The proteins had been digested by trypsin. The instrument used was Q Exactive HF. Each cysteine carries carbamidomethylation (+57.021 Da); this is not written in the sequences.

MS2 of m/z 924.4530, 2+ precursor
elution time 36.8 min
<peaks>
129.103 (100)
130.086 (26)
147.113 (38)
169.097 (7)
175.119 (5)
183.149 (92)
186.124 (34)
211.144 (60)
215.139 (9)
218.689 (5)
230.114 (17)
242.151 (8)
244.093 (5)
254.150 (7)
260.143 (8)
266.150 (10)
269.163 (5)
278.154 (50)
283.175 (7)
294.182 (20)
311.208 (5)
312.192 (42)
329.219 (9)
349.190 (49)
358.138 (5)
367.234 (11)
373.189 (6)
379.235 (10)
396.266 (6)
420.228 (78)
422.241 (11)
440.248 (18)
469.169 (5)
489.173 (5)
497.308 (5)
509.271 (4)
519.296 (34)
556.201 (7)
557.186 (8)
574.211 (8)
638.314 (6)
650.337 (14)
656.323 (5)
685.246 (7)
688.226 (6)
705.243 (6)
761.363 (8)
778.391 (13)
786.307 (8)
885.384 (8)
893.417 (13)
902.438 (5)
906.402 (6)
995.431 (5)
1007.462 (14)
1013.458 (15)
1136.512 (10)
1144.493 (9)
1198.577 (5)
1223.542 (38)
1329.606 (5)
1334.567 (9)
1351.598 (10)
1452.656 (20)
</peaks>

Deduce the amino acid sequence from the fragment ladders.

Given a precursor m/z of 924.4530 and a charge of 2+, the neutral mass equals 1846.891 Da.

For the y series, read from the C-terminus and start from water plus a proton (19.018):
y1 147.113: +128.095 = K
y2 278.154: +131.041 = M
y3 349.190: +71.036 = A
y4 420.228: +71.038 = A
y5 519.296: +99.068 = V
y6 650.337: +131.041 = M
y7 778.391: +128.054 = Q
y8 893.417: +115.026 = D
y9 1007.462: +114.045 = N
y10 1136.512: +129.050 = E
y11 1223.542: +87.030 = S
y12 1351.598: +128.056 = Q
y13 1452.656: +101.058 = T
From the last y ion up to MH+: 395.24 = a gap, not read here

b ladder from the N-terminus, baseline proton = 1.007:
b2 186.124: +185.117 = maybe G + K; order not shown
b3 283.175: +97.051 = P
b5 497.308: +214.133 = maybe L/I + T; order not shown
b? 1198.577: +701.269 = a gap, not read here
b? 1329.606: +131.029 = M

b 283.175 plus y 1452.656 differs from the neutral mass plus two protons by 113.08 = L/I

These singly charged ions give only part of the sequence: [185.117]PLTQSENDQMVAAMK. Leu and Ile weigh the same, so both are written L.

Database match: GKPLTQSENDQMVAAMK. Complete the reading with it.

GK accounts for the 185.117 gap (calc. 185.116).
Calculated mass 1846.892 Da; observed 1846.891 Da.

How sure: 0.99
Interpreted peaks:
* 147.113 = y1
* 278.154 = y2
* 349.190 = y3
* 420.228 = y4
* 519.296 = y5
* 650.337 = y6
* 778.391 = y7
* 893.417 = y8
* 1007.462 = y9
* 1136.512 = y10
* 1223.542 = y11
* 1351.598 = y12
* 1452.656 = y13
* 186.124 = b2
* 283.175 = b3
* 497.308 = b5
* 1198.577 = b11
* 1329.606 = b12
* 129.103 = y1-H2O
* 130.086 = y1-NH3
* 260.143 = y2-H2O
* 761.363 = y7-NH3
* 1334.567 = y12-NH3
* 169.097 = b2-NH3
* 266.150 = b3-NH3
* 379.235 = b4-NH3
* 183.149 = int. PL-CO
* 211.144 = int. PL
* 215.139 = int. LT
* 230.114 = int. TQ
* 242.151 = int. VAA
* 244.093 = int. EN
* 294.182 = int. PLT-H2O
* 312.192 = int. PLT
* 358.138 = int. NDQ
* 373.189 = int. MVAA
* 440.248 = int. PLTQ
* 489.173 = int. NDQM
* 656.323 = int. PLTQSE